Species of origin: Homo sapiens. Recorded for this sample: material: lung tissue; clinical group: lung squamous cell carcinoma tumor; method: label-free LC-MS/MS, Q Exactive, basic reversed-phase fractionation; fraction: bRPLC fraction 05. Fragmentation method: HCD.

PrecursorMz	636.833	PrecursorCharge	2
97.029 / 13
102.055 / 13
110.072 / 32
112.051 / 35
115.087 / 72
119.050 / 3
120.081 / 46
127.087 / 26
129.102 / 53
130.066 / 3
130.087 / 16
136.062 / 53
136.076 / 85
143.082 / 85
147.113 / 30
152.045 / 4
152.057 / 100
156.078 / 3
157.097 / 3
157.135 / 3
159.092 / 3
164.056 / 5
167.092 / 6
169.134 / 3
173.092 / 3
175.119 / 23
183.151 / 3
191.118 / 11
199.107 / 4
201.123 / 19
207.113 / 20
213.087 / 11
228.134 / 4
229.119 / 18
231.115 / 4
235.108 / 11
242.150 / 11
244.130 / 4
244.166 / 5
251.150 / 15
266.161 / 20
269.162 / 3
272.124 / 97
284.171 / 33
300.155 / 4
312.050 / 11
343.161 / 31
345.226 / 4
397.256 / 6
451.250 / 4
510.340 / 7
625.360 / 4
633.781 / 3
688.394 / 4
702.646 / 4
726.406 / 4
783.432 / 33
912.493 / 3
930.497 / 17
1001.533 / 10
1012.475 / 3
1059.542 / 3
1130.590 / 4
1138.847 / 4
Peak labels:
  147.113 y(1) +K
  284.171 y(2) +H
  397.256 y(3) +L
  510.340 y(4) +I
  625.360 y(5) +D
  726.406 y(6) +T
  783.432 y(7) +G
  930.497 y(8) +F
  1001.533 y(9) +A
  1130.590 y(10) +E
  143.082 b(1) +[+43.0058]-V
  272.124 b(2) +E
  343.161 b(3) +A
  129.102 y(1)-18
  130.087 y(1)-17
  266.161 y(2)-18
  912.493 y(8)-18
  115.087 a(1)
  244.130 a(2)
  201.123 internal DI-28
  229.119 internal DI
  251.150 internal LH
  102.055 immonium E
  110.072 immonium H
  120.081 immonium F
Hits:
#1 [+43.0058]-VEAFGTDILHK (firm, 99%)
Mods: carbamylation on the N-terminus | Formula: C57H89N15O18 | Cleavages seen: 10 of 10 | Protein match: Bifunctional coenzyme A synthase (COASY, Q13057) | Location: 407-417 | Species: Homo sapiens | Measured neutral mass: 1271.651 Da | Residues whose order the peaks leave open: none